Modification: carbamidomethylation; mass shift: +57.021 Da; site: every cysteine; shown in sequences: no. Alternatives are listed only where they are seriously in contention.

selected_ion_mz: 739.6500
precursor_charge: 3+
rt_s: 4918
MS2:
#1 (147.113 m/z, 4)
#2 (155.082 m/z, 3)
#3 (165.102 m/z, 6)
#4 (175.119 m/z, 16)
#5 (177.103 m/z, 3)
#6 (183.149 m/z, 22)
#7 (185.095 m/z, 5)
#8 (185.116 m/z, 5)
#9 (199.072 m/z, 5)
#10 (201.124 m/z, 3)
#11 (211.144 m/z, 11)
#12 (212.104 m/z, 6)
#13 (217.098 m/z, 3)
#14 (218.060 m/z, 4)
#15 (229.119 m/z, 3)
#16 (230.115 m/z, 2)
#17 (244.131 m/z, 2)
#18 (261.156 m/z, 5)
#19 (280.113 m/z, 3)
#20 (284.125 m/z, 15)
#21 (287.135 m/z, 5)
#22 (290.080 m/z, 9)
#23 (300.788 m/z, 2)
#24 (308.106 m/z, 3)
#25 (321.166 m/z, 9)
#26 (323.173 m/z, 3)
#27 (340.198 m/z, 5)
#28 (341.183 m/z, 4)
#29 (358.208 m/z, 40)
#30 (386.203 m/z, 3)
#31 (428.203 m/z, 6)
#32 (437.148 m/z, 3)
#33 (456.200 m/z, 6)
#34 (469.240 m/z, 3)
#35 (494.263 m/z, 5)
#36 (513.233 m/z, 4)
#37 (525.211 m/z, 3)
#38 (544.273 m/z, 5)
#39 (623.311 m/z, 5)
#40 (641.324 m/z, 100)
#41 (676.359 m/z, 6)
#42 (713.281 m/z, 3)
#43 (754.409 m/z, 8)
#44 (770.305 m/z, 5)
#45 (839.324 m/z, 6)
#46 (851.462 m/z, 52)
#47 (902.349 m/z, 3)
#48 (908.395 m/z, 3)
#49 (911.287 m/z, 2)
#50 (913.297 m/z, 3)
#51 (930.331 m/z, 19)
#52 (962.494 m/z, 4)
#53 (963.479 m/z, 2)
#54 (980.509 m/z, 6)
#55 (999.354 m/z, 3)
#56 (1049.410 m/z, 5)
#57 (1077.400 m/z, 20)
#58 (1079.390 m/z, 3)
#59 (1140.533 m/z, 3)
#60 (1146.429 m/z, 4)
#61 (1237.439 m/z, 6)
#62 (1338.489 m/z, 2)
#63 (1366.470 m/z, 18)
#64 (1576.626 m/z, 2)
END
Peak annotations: y1 at 147.11 | y2 at 261.16 | y3 at 358.21 | y4(2+) at 244.13 | y5 at 544.27 | y6 at 641.32 | y6(2+) at 321.17 | y7 at 754.41 | y8 at 851.46 | y9 at 980.51 | y10 at 1140.53 | b4 at 456.20 | b6 at 713.28 | b7 at 770.31 | b8 at 930.33 | b9 at 1077.40 | b10 at 1237.44 | b11 at 1366.47 | b13 at 1576.63 | y3-H2O at 340.20 | y3-NH3 at 341.18 | y4-H2O at 469.24 | y6-H2O at 623.31 | y9-H2O at 962.49 | y9-NH3 at 963.48 | b8-NH3 at 913.30 | a2 at 177.10 | a4 at 428.20 | a9 at 1049.41 | a11 at 1338.49 | internal PG at 155.08 | internal PL-CO at 183.15 | internal PL at 211.14 | internal PN at 212.10 | internal CG at 218.06 | internal CF-CO at 280.11 | internal PGE at 284.13 | internal CE at 290.08 | internal CF at 308.11 | internal FCE at 437.15 | internal PLPGE at 494.26
Interpretation: GFNHPCGCFCEPLPGEPNK (almost certain)
Modified residues: only the fixed ones; Elemental formula: C95H137N27O29S3; Monoisotopic mass: 2215.9238 Da; Error: +2.0 ppm; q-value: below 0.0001; Protein: StAR-related lipid transfer domain containing 5 (Stard5, A0ABK0LUE0); Protein positions: 159-177; Protein's organism: Rattus norvegicus; Order taken from the database: G1-H4, P5-C6

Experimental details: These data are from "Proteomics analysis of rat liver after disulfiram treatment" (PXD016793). Sampled organism(s): Rattus norvegicus. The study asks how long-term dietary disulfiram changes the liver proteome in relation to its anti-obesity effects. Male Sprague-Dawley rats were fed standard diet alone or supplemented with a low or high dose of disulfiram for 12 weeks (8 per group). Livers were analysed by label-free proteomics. Conditions of this sample: strain: Sprague-Dawley; material: liver; treatment: none (standard diet alone); dose: 0 mg/kg body weight; medium: standard diet; time: 12 weeks. Proteins were subjected to digestion with trypsin. The instrument was Q Exactive, and the fragmentation method was HCD.